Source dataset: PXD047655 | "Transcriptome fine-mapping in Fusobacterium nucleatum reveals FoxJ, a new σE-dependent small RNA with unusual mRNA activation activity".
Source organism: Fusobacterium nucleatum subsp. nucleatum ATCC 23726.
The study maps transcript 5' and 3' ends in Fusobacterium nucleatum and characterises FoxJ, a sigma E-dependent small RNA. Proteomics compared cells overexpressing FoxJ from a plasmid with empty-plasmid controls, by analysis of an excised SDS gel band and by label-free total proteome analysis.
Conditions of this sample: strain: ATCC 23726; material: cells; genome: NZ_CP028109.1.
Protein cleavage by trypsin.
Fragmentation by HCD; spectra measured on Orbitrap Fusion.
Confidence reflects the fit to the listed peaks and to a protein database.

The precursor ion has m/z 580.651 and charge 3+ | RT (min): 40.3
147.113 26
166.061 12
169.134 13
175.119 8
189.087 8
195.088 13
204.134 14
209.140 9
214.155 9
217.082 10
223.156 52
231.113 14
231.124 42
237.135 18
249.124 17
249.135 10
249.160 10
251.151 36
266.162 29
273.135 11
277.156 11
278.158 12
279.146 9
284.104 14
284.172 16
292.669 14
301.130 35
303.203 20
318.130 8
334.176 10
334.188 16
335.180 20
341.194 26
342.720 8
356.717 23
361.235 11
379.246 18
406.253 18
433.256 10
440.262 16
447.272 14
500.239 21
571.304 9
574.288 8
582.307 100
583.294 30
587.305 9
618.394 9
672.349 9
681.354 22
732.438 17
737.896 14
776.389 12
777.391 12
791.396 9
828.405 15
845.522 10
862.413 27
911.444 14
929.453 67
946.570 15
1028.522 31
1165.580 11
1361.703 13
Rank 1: KHIPVHVTEQMVGHK
Probability: 0.99
Chemical formula: C77H126N24O20S
Matched intensity: 41%
Taxon: Fusobacterium nucleatum
Measured neutral mass: 1738.931 Da
Order not fixed by the main ion series: K1-H2, P4-V5, E9-Q10
Fragment annotation:
147.113 → y1
284.172 → y2
341.194 → y3
440.262 → y4
571.304 → y5
828.405 → y7
929.453 → y8
1028.522 → y9
1165.580 → y10
583.294 → y10(2+)
1361.703 → y12
681.354 → y12(2+)
737.896 → y13(2+)
266.162 → b2
379.246 → b3
356.717 → b6(2+)
406.253 → b7(2+)
911.444 → y8-H2O
574.288 → y10-H2O(2+)
672.349 → y12-H2O(2+)
249.135 → b2-NH3
361.235 → b3-H2O
334.188 → int. PVH
433.256 → int. PVHV
447.272 → int. HIPV